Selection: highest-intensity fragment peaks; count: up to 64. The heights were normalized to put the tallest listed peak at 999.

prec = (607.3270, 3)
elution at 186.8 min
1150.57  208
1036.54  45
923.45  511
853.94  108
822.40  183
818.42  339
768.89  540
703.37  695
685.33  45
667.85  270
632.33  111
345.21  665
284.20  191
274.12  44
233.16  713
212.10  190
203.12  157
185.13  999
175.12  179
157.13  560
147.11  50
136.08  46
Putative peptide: IAVMAALNITHEMLHR (prob. 99%)
Molecular formula: C79H134N24O21S2 | Theoretical neutral mass: 1818.9597 Da | Precursor mass error: -0.3 ppm | Share of listed intensity explained: 73% | Bond coverage: 12 of 15 | Species: Pseudomonas putida | Precursor neutral mass: 1818.959 Da | Order taken from the database: E12-H15
Peak annotations: 157.13 [a2], 175.12 [y1], 185.13 [b2], 274.12 [internal-MAA], 284.20 [b3], 632.33 [y10^2], 667.85 [y11^2], 685.33 [y5], 703.37 [y12^2], 768.89 [y13^2], 818.42 [y14^2], 822.40 [y6], 853.94 [y15^2], 923.45 [y7], 1036.54 [y8], 1150.57 [y9]

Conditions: The origin of the sample is Pseudomonas putida KT2440. Experimental condition: strain: PaW85 (KT2440 isogenic); material: whole cells; genotype: truA deletion; medium: M9 glucose + casamino acids; time: mid-log phase. The peptides result from digestion with trypsin. Note that the instrument was LTQ Orbitrap XL.